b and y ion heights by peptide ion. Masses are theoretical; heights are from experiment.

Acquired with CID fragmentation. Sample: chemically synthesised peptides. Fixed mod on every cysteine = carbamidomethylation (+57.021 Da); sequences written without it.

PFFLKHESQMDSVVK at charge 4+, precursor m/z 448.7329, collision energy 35
Masse 147.113 Int. 67 (y1)
Masse 173.128 Int. 17 (y3^2+)
Masse 216.644 Int. 58 (y4^2+)
Masse 245.128 Int. 95 (b2)
Masse 246.181 Int. 209 (y2)
Masse 274.158 Int. 31 (y5^2+)
Masse 300.497 Int. 15 (b7^3+)
Masse 317.192 Int. 11 (b5^2+)
Masse 329.508 Int. 108 (b8^3+)
Masse 339.678 Int. 113 (y6^2+)
Masse 345.250 Int. 213 (y3)
Masse 372.194 Int. 227 (b9^3+)
Masse 387.185 Int. 24 (y10^3+)
Masse 392.197 Int. 94 (b3)
Masse 403.707 Int. 113 (y7^2+)
Masse 415.874 Int. 283 (b10^3+)
Masse 429.884 Int. 136 (y11^3+)
Masse 432.282 Int. 1000 (y4)
Masse 450.242 Int. 1 (b7^2+)
Masse 454.217 Int. 57 (b11^3+)
Masse 467.578 Int. 15 (y12^3+)
Masse 483.227 Int. 239 (b12^3+)
Masse 493.758 Int. 195 (b8^2+)
Masse 505.281 Int. 83 (b4)
Masse 511.745 Int. 27 (y9^2+)
Masse 516.601 Int. 92 (y13^3+)
Masse 547.309 Int. 868 (y5)
Masse 549.273 Int. 249 (b14^3+)
Masse 557.788 Int. 735 (b9^2+)
Masse 580.274 Int. 30 (y10^2+)
Masse 623.308 Int. 228 (b10^2+)
Masse 633.376 Int. 27 (b5)
Masse 644.322 Int. 13 (y11^2+)
Masse 678.349 Int. 281 (y6)
Masse 680.821 Int. 131 (b11^2+)
Masse 724.337 Int. 195 (b12^2+)
Masse 770.435 Int. 2 (b6)
Masse 773.872 Int. 164 (b13^2+)
Masse 774.398 Int. 164 (y13^2+)
Masse 806.408 Int. 15 (y7)
Masse 823.406 Int. 1 (b14^2+)
Masse 893.440 Int. 1 (y8)
Masse 899.477 Int. 4 (b7)
Masse 986.509 Int. 3 (b8)

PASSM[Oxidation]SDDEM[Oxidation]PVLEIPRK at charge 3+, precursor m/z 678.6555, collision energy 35
Masse 256.129 Int. 71 (b3)
Masse 257.179 Int. 25 (y4^2+)
Masse 303.214 Int. 29 (y2)
Masse 343.161 Int. 37 (b4)
Masse 378.242 Int. 183 (y6^2+)
Masse 400.267 Int. 357 (y3)
Masse 476.303 Int. 584 (y8^2+)
Masse 490.197 Int. 124 (b5)
Masse 513.351 Int. 399 (y4)
Masse 549.821 Int. 167 (y9^2+)
Masse 577.229 Int. 63 (b6)
Masse 614.342 Int. 301 (y10^2+)
Masse 642.393 Int. 810 (y5)
Masse 692.256 Int. 175 (b7)
Masse 729.369 Int. 97 (y12^2+)
Masse 755.477 Int. 931 (y6)
Masse 772.885 Int. 276 (y13^2+)
Masse 807.283 Int. 223 (b8)
Masse 846.403 Int. 154 (y14^2+)
Masse 854.546 Int. 113 (y7)
Masse 889.919 Int. 132 (y15^2+)
Masse 933.435 Int. 1000 (y16^2+)
Masse 936.325 Int. 287 (b9)
Masse 944.427 Int. 51 (b17^2+)
Masse 951.599 Int. 692 (y8)
Masse 968.953 Int. 233 (y17^2+)
Masse 1083.360 Int. 630 (b10)
Masse 1098.634 Int. 45 (y9)
Masse 1180.413 Int. 3 (b11)
Masse 1227.677 Int. 8 (y10)
Masse 1279.482 Int. 58 (b12)
Masse 1342.703 Int. 10 (y11)
Masse 1392.566 Int. 4 (b13)
Masse 1457.730 Int. 5 (y12)
Masse 1521.608 Int. 23 (b14)

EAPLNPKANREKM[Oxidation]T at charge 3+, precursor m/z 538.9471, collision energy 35
Masse 198.102 Int. 1 (y3^2+)
Masse 201.087 Int. 27 (b2)
Masse 267.101 Int. 30 (y2)
Masse 298.140 Int. 3 (b3)
Masse 340.673 Int. 3 (y5^2+)
Masse 395.196 Int. 17 (y3)
Masse 397.695 Int. 6 (y6^2+)
Masse 411.224 Int. 6 (b4)
Masse 411.229 Int. 6 (b8^2+)
Masse 433.213 Int. 34 (y7^2+)
Masse 468.251 Int. 3 (b9^2+)
Masse 497.261 Int. 38 (y8^2+)
Masse 524.238 Int. 12 (y4)
Masse 525.267 Int. 5 (b5)
Masse 545.787 Int. 435 (y9^2+)
Masse 546.301 Int. 248 (b10^2+)
Masse 602.809 Int. 144 (y10^2+)
Masse 610.823 Int. 7 (b11^2+)
Masse 659.351 Int. 103 (y11^2+)
Masse 674.870 Int. 17 (b12^2+)
Masse 680.340 Int. 2 (y5)
Masse 707.877 Int. 1000 (y12^2+)
Masse 743.396 Int. 8 (y13^2+)
Masse 748.388 Int. 26 (b13^2+)
Masse 794.383 Int. 4 (y6)
Masse 821.452 Int. 1 (b8)
Masse 865.420 Int. 10 (y7)
Masse 993.515 Int. 1 (y8)
Masse 1090.567 Int. 1 (y9)